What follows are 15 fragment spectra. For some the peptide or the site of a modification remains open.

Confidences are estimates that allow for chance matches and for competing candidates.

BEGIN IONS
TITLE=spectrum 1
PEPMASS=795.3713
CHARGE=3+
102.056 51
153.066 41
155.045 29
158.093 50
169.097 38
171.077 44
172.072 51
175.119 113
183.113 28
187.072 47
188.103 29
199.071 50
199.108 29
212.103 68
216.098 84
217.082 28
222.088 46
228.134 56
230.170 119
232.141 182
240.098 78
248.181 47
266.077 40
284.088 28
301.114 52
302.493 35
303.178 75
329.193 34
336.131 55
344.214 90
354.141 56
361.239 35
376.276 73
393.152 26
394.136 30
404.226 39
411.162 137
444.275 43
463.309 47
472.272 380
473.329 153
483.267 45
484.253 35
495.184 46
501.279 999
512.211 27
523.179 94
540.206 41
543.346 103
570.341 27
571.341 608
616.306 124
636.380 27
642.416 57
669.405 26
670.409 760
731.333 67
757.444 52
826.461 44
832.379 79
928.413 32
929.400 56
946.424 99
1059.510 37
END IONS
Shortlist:
1. [TMT6plex]-NQVVSS[Phospho]TNGELNTDDPTAGR - 75%
2. [TMT6plex]-NQVVSST[Phospho]NGELNTDDPTAGR - 20%
The site of the modification is ambiguous.
Fragment assignments for the leading candidate: 102.056: immonium E | 158.093: y1-NH3 | 172.072: int. NG | 175.119: y1 | 187.072: int. GE | 188.103: int. TN-CO | 199.071: int. TD-H2O | 199.108: int. PT | 216.098: int. TN | 217.082: int. TD | 228.134: int. QV | 230.170: cleaved tag | 232.141: y2 | 301.114: int. NGE | 303.178: y3 | 344.214: b1 | 404.226: y4 | 444.275: a2 | 472.272: b2 | 483.267: y5-H2O | 484.253: y5-NH3 | 501.279: y5 | 543.346: a3 | 571.341: b3 | 616.306: y6 | 642.416: a4 | 670.409: b4 | 731.333: y7 | 757.444: b5 | 826.461: b6-H3PO4 | 832.379: y8 | 928.413: y9-H2O | 929.400: y9-NH3 | 946.424: y9 | 1059.510: y10

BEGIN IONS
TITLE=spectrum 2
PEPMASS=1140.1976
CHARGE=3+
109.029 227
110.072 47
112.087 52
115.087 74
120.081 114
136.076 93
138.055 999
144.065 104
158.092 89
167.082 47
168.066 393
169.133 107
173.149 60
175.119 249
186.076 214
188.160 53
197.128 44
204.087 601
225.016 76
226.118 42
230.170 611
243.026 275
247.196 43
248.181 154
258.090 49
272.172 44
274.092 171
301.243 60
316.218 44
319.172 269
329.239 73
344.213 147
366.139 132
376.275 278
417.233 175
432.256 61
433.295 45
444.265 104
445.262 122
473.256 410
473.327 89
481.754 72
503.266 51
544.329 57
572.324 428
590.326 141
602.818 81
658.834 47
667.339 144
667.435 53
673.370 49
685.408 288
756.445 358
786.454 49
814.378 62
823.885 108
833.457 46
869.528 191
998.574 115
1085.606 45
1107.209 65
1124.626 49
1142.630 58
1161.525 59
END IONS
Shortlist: unidentified

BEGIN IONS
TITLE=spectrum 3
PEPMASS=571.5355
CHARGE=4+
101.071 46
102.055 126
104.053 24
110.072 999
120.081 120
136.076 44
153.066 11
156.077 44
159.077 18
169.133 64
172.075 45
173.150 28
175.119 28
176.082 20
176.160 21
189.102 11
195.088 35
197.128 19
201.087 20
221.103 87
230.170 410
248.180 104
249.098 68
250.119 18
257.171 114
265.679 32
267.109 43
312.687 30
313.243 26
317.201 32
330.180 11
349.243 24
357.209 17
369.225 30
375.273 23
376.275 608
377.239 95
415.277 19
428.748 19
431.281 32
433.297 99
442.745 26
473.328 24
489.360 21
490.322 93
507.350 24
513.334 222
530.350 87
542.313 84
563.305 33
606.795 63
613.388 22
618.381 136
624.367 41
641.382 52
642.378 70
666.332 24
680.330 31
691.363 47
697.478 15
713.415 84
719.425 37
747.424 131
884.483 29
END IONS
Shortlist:
1. [TMT6plex]-FLQEHGS[Phospho]DSFLAEHK[TMT6plex] - 55%
2. [TMT6plex]-FLQEHGSDS[Phospho]FLAEHK[TMT6plex] - 45%
The site of the modification is ambiguous.
Fragment assignments for the leading candidate: 101.071: immonium Q | 102.055: immonium E | 110.072: immonium H | 120.081: immonium F | 195.088: int. HG | 201.087: int. AE | 230.170: cleaved tag | 249.098: int. EH-H2O | 257.171: y2^2 | 267.109: int. EH | 312.687: y3-H2O^2 | 349.243: a1 | 357.209: y4^2 | 376.275: y1 | 377.239: b1 | 442.745: b5^2 | 490.322: b2 | 513.334: y2 | 606.795: b9-H3PO4^2 | 618.381: b3 | 624.367: y3-H2O | 642.378: y3 | 680.330: b10-H3PO4^2 | 713.415: y4 | 719.425: a4 | 747.424: b4 | 884.483: b5

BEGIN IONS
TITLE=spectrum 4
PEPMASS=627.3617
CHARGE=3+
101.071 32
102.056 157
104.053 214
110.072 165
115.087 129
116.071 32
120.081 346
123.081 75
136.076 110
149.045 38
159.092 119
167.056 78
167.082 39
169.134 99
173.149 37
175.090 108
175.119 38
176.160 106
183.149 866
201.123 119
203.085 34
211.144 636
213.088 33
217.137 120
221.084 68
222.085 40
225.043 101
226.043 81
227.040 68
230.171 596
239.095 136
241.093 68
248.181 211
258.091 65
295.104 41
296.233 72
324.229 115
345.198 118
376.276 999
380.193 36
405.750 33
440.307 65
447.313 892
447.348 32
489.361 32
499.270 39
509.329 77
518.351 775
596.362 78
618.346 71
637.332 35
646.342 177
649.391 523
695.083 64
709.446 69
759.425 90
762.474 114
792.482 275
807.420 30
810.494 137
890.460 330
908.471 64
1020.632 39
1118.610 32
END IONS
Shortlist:
1. [TMT6plex]-PLS[Phospho]SLTPLIMAAK[TMT6plex] - 75%
2. [TMT6plex]-PLSS[Phospho]LTPLIMAAK[TMT6plex] - 25%
The site of the modification is ambiguous.
Fragment assignments for the leading candidate: 104.053: immonium M | 175.090: int. MA-CO | 183.149: int. PL-CO | 201.123: int. SL | 203.085: int. MA | 211.144: int. PL | 230.171: cleaved tag | 324.229: int. PLI | 376.276: y1 | 440.307: b2 | 447.313: y2 | 509.329: b3-H3PO4 | 518.351: y3 | 596.362: b4-H3PO4 | 649.391: y4 | 709.446: b5-H3PO4 | 762.474: y5 | 807.420: b5 | 810.494: b6-H3PO4 | 890.460: b6-H2O | 908.471: b6 | 1020.632: b8-H3PO4 | 1118.610: b8

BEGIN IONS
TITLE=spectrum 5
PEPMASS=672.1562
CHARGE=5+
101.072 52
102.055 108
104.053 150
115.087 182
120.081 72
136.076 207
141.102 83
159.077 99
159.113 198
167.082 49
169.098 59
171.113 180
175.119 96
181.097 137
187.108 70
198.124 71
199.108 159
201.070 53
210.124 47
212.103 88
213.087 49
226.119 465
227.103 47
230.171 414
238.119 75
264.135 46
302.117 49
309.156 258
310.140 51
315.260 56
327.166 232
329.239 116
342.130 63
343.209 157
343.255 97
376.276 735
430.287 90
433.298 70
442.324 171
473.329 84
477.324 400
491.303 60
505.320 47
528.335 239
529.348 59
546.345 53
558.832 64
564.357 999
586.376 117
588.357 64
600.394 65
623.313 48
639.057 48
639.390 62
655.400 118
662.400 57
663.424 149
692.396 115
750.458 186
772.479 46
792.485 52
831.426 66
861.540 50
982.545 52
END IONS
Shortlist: unknown

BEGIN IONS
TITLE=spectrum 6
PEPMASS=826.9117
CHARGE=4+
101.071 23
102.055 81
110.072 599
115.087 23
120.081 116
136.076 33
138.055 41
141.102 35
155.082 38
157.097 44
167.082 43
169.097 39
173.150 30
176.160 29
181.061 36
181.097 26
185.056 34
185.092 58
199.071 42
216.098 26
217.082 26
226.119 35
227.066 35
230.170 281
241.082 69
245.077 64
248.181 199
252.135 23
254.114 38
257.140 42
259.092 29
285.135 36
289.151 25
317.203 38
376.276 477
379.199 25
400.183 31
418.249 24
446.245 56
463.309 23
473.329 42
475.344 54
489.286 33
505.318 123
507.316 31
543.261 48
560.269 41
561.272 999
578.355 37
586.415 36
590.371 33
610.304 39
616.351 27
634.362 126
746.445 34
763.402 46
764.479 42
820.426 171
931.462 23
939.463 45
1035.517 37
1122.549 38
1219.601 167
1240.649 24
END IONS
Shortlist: unknown

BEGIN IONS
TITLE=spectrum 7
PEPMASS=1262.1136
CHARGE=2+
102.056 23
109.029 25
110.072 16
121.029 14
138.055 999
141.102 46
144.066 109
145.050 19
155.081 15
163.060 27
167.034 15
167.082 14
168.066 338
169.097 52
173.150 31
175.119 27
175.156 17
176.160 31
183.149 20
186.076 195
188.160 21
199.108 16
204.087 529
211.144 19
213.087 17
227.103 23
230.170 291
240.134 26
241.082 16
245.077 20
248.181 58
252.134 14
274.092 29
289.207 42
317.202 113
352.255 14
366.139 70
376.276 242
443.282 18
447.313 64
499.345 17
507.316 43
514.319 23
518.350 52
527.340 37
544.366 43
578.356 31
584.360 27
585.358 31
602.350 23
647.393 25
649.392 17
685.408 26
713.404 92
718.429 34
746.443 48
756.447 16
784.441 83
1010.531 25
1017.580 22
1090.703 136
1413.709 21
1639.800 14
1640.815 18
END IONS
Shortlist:
1. [TMT6plex]-SPLGEAPEPDS[Phospho]DAEVAEAAK[TMT6plex] picked at isotope +2 - 99%
Calculated mass: 2520.2038 Da
Fragment assignments: 102.056: immonium E | 230.170: cleaved tag | 289.207: a1 | 317.202: b1 | 376.276: y1 | 447.313: y2 | 499.345: a3 | 518.350: y3 | 527.340: b3 | 584.360: b4 | 585.358: b4 iso1 | 647.393: y4 | 685.408: a5 | 713.404: b5 | 718.429: y5 | 756.447: a6 | 784.441: b6 | 1010.531: b8 | 1017.580: y8 | 1413.709: y12-H3PO4 | 1639.800: y14-H3PO4 | 1640.815: y14-H3PO4 iso1

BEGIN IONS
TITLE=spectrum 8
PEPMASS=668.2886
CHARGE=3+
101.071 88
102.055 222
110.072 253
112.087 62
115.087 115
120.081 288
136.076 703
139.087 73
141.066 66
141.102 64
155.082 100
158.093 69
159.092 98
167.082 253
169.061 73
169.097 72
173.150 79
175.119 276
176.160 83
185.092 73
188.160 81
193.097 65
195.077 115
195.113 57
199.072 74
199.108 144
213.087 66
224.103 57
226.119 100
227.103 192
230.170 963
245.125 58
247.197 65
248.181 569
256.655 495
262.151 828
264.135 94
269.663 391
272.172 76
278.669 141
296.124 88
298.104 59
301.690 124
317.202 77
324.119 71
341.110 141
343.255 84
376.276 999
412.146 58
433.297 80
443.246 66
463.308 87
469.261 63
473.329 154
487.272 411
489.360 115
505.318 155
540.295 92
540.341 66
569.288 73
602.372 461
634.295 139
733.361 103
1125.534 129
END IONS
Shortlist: unknown

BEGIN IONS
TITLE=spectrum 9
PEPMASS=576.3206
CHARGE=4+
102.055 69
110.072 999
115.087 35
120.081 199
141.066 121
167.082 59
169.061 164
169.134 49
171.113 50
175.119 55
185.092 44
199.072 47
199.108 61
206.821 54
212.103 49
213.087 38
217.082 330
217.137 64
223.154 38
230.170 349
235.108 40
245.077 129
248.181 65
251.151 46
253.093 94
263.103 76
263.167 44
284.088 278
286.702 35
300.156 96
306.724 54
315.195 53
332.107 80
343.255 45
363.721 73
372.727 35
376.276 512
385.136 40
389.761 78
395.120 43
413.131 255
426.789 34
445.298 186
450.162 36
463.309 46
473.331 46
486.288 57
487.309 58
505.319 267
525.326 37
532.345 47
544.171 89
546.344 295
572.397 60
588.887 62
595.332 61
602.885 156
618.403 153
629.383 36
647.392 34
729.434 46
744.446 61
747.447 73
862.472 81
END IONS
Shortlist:
1. [TMT6plex]-LLRPS[Phospho]LAELHDELEK[TMT6plex] picked at isotope +1 - 99%
Calculated mass: 2300.2547 Da
Fragment assignments: 102.055: immonium E | 110.072: immonium H | 217.082: int. DE-CO | 223.154: int. LH-CO | 230.170: cleaved tag | 245.077: int. DE | 251.151: int. LH | 253.093: int. HD | 306.724: b3^2 | 343.255: b1 | 376.276: y1 | 389.761: b5-H3PO4^2 | 486.288: b6-H2O^2 | 487.309: y2-H2O | 505.319: y2 | 546.344: b8-H3PO4^2 | 595.332: b8^2 | 602.885: b9-H3PO4^2 | 618.403: y3 | 729.434: y4-H2O | 747.447: y4 | 862.472: y5

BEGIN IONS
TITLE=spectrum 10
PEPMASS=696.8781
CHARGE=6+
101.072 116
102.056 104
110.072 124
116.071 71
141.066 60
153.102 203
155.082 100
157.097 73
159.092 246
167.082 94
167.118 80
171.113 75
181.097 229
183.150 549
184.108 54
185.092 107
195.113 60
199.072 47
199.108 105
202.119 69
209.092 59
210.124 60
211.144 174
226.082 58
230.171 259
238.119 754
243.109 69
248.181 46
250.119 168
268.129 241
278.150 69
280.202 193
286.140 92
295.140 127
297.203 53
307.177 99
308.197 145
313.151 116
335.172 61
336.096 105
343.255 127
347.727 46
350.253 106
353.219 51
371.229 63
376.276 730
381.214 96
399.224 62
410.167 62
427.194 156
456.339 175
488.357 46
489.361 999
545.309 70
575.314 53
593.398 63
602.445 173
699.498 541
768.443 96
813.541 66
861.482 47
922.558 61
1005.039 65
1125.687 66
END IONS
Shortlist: not identified

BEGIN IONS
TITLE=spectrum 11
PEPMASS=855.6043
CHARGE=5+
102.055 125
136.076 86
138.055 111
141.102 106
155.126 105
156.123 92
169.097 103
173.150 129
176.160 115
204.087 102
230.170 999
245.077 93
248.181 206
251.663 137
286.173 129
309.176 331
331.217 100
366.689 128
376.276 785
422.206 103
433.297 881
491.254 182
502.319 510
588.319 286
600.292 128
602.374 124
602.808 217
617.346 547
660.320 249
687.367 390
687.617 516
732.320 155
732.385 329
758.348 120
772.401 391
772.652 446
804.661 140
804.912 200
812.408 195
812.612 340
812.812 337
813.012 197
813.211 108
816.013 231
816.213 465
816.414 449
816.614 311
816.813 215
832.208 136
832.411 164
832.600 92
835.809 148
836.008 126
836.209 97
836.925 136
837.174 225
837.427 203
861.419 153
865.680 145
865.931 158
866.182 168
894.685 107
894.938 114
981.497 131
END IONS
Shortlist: no peptide assigned

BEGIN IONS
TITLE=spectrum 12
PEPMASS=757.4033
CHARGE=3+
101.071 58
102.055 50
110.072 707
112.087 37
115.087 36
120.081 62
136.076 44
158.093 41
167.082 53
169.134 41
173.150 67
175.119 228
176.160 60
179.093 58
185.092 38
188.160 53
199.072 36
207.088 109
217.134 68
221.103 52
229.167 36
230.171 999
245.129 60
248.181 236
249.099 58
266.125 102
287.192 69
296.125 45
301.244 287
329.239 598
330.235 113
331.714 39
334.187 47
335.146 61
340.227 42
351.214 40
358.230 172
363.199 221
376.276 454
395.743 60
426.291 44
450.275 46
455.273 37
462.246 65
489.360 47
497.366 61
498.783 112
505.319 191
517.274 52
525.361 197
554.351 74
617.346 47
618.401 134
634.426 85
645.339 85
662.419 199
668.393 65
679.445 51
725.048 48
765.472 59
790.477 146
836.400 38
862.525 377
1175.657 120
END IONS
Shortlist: not identified

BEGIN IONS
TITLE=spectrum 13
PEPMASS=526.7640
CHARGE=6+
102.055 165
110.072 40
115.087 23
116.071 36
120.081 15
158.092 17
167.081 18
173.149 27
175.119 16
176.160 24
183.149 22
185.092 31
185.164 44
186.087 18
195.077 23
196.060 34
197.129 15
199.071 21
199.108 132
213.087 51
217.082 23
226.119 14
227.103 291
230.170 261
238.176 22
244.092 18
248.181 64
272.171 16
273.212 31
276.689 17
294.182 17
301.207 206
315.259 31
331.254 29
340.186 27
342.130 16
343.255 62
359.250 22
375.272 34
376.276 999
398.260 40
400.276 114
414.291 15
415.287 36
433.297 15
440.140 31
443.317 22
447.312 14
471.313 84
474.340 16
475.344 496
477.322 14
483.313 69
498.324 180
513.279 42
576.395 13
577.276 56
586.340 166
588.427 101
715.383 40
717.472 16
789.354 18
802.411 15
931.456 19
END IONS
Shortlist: unassigned

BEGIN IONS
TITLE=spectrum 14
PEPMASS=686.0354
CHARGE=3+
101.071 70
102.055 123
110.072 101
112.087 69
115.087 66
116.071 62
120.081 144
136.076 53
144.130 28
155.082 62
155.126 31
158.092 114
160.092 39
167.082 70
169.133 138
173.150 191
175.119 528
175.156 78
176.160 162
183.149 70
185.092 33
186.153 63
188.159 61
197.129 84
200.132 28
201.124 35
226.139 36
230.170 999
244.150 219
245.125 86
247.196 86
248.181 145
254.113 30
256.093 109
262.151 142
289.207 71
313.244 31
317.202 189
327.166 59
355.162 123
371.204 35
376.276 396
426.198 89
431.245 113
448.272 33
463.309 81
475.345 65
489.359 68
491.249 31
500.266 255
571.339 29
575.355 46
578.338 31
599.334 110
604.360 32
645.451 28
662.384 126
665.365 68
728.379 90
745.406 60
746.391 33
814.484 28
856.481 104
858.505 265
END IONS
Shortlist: unknown

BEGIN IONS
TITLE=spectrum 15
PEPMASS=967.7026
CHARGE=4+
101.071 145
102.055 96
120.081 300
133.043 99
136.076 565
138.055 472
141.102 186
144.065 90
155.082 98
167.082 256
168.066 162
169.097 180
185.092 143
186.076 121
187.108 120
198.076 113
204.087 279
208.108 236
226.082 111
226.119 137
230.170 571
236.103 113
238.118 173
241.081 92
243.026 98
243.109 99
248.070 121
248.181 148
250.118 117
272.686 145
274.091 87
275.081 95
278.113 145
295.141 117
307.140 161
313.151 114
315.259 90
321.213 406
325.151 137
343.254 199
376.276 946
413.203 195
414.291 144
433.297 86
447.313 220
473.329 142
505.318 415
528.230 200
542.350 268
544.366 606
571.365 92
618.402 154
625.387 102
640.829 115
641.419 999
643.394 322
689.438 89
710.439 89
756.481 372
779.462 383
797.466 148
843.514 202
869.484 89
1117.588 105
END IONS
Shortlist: no confident match

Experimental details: The sample material stems from Homo sapiens. The mass spectrometer was Q Exactive.